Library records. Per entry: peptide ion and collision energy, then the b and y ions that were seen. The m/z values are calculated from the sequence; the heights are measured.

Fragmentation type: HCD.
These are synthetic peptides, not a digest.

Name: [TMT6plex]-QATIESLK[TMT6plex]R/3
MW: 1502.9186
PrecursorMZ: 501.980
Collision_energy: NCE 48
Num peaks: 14
175.1190 999 y1
358.2288 819 b1
366.7501 210 y4++
429.2659 719 b2
487.8134 70 y6++
530.3136 909 b3
573.8558 50 y8++
643.3976 220 b4
665.4108 50 b8++
732.4929 70 y4
772.4402 160 b5
859.4723 120 b6
861.5355 60 y5
1146.7043 60 y8

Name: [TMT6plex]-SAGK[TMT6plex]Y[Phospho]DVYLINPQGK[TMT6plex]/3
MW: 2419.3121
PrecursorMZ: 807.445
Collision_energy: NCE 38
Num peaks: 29
317.2022 100 b1
329.7079 230 y4++
376.2757 190 y1
386.7294 30 y5++
388.2393 70 b2
401.7630 10 b4++
433.2972 470 y2
445.2608 20 b3
523.2778 20 b5++
561.3558 160 y3
580.7913 849 b6++
630.3255 370 b7++
658.4086 999 y4
711.8572 849 b8++
768.3992 549 b9++
772.4515 440 y5
824.9412 120 b10++
881.9627 140 b11++
885.5355 130 y6
998.6196 50 y7
1017.0473 20 y13++
1160.5753 50 b6
1161.6830 40 y8
1259.6437 40 b7
1260.7513 40 y9
1422.7070 40 b8
1535.7911 40 b9
1648.8751 20 b10
1762.9181 10 b11

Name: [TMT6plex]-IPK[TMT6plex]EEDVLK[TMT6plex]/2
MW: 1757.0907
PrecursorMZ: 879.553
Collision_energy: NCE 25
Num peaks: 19
343.2543 649 b1
376.2757 200 y1
489.3598 60 y2
528.3287 10 b5++
585.8422 80 b6++
588.4282 310 y3
635.3764 20 b7++
691.9184 50 b8++
703.4551 40 y4
708.4291 999 y8++
797.5649 20 b3
832.4977 50 y5
926.6075 40 b4
961.5403 30 y6
1055.6501 40 b5
1170.6770 300 b6
1269.7455 50 b7
1382.8296 60 b8
1415.8510 509 y8

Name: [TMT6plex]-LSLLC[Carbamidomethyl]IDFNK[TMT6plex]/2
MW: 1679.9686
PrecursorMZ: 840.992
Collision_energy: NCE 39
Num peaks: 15
343.2543 689 b1
376.2757 999 y1
430.2863 964 b2
490.3187 413 y2
543.3704 655 b3
637.3871 861 y3
656.4544 517 b4
752.4140 482 y4
816.4851 517 b5
865.4981 172 y5
929.5692 138 b6
1025.5287 379 y6
1044.5961 517 b7
1138.6128 207 y7
1338.7289 276 y9

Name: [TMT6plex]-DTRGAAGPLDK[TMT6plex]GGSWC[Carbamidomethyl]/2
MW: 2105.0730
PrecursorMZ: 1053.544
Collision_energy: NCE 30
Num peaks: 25
179.0485 50 y1
345.1971 330 b1
446.2448 10 b2
592.3171 20 b10++
602.3459 30 b3
659.3674 20 b4
730.4045 20 b5
770.9460 70 b11++
799.4567 30 b12++
801.4417 40 b6
827.9675 70 b13++
830.9250 10 y14++
858.4631 20 b7
871.4835 60 b14++
881.4489 999 y15++
923.4606 330 y6
955.5159 30 b8
964.5231 200 b15++
1038.4875 60 y7
1068.6000 20 b9
1183.6268 280 b10
1248.6244 20 y9
1305.6459 30 y10
1376.6830 20 y11
1504.7416 20 y13

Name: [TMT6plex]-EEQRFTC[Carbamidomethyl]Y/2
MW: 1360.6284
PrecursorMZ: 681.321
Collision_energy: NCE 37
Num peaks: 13
182.0812 146 y1
342.1118 586 y2
359.2128 533 b1
386.7112 586 b4++
443.1595 67 y3
488.2554 999 b2
510.7692 173 b6++
590.7845 213 b7++
616.3140 533 b3
746.3290 146 y5
772.4151 40 b4
874.3876 653 y6
1020.5312 27 b6